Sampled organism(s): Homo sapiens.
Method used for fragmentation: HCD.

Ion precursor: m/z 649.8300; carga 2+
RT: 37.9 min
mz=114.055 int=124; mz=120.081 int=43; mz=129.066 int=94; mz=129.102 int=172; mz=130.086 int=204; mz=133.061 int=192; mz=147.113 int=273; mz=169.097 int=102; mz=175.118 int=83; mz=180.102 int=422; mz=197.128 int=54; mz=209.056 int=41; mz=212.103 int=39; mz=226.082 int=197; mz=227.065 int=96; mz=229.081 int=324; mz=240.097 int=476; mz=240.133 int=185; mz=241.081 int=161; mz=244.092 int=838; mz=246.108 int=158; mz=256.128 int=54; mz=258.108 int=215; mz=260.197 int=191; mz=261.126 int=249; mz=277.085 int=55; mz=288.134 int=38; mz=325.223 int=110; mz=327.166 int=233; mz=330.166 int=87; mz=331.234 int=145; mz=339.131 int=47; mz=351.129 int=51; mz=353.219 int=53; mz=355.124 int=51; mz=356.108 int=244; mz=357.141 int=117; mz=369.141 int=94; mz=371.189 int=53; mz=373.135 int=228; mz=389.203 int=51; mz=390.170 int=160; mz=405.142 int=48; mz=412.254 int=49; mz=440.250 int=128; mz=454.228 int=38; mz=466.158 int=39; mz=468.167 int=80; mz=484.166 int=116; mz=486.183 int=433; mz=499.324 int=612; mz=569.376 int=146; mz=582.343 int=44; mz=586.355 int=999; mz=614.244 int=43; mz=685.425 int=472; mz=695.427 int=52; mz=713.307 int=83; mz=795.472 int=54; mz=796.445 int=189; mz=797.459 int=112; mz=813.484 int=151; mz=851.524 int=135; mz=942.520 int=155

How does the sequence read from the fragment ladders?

The uncharged mass of the precursor at m/z 649.8300 (2+) is 1297.645 Da.

y series, read from the C-terminus, starting from water plus a proton (19.018):
y1 147.113: +128.095 = K
y2 260.197: +113.084 = L/I
y3 331.234: +71.037 = A
y5 499.324: +168.090 = a gap (could be A + P, in either order)
y6 586.355: +87.031 = S
y7 685.425: +99.070 = V
y8 813.484: +128.059 = Q
y9 942.520: +129.036 = E
Step from the final y ion to the whole peptide (MH+): 356.13 = a gap of unknown composition

Stepping through the b ions from the N-terminus, beginning from a proton (1.007):
b1 114.055: +113.048 = A with the terminal +42.01
b2 229.081: +115.026 = D
b3 357.141: +128.060 = Q
b4 486.183: +129.042 = E
b5 614.244: +128.061 = Q
b6 713.307: +99.063 = V

What the steps support is (+42.01)-ADQEQVS<gap 168.090>ALK; they leave the rest open. I and L are not distinguished.

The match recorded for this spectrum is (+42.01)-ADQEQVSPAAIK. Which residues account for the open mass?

168.090 Da is PA, whose residues add up to 168.090.
Calculated mass 1297.651 Da; observed 1297.645 Da.

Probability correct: 0.99
Labelled peaks:
m/z 114.055: b1
m/z 129.102: y1-H2O
m/z 130.086: y1-NH3
m/z 147.113: y1
m/z 169.097: internal-PA
m/z 229.081: b2
m/z 240.097: internal-QE-H2O
m/z 240.133: internal-PAA
m/z 244.092: internal-DQ
m/z 256.128: internal-SPA
m/z 258.108: internal-QE
m/z 260.197: y2
m/z 327.166: internal-SPAA
m/z 331.234: y3
m/z 339.131: b3-H2O
m/z 353.219: internal-PAAI
m/z 355.124: internal-DQE-H2O
m/z 357.141: b3
m/z 373.135: internal-DQE
m/z 486.183: b4
m/z 499.324: y5
m/z 586.355: y6
m/z 614.244: b5
m/z 685.425: y7
m/z 713.307: b6
m/z 795.472: y8-H2O
m/z 813.484: y8
m/z 942.520: y9